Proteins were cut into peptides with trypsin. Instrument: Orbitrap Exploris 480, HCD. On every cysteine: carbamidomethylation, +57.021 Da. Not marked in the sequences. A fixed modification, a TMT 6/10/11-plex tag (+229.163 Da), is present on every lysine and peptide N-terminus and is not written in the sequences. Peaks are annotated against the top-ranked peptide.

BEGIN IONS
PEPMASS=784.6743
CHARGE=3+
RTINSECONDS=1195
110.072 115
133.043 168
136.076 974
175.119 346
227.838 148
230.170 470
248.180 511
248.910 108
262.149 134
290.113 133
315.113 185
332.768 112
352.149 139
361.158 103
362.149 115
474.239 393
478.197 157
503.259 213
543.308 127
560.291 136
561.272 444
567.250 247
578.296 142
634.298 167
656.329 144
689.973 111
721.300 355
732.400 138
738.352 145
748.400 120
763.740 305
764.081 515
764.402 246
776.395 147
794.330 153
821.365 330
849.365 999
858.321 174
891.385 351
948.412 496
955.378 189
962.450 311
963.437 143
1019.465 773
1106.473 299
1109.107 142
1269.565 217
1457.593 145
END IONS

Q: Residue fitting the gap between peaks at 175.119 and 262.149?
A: The gap is 87.030, which matches serine (S), residue mass 87.032.

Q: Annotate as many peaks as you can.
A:
133.043,imm(C(cam))
136.076,imm(Y)
175.119,y1
230.170,intact tag
262.149,y2
315.113,internal-GPC
474.239,b2
478.197,y8^2
503.259,y5-64
561.272,b3
567.250,y5
634.298,y6-64
721.300,b4
794.330,y7-64
821.365,a5
849.365,b5
858.321,y7
891.385,y8-64
955.378,y8
962.450,b6
1019.465,b7
1106.473,y11-64
1269.565,b9

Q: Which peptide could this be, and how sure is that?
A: EDSCQLGYSAGPCMGM(+15.99)TSR
ID confidence: good
Not ruled out: EDSCQLGYSAGPCM(+15.99)GMTSR, speculative

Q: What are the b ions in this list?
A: b2, b3, b4, b5, b6, b7 and b9.

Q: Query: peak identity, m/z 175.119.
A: The ion y1 gives the peak at m/z 175.119; it corresponds to the last residue (R), charge 1+.

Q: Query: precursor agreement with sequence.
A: Taking 784.6691 as the calculated m/z, the error equals +6.7 ppm.

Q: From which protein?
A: Protein AMBP (AMBP, P02760), residues 228 to 246.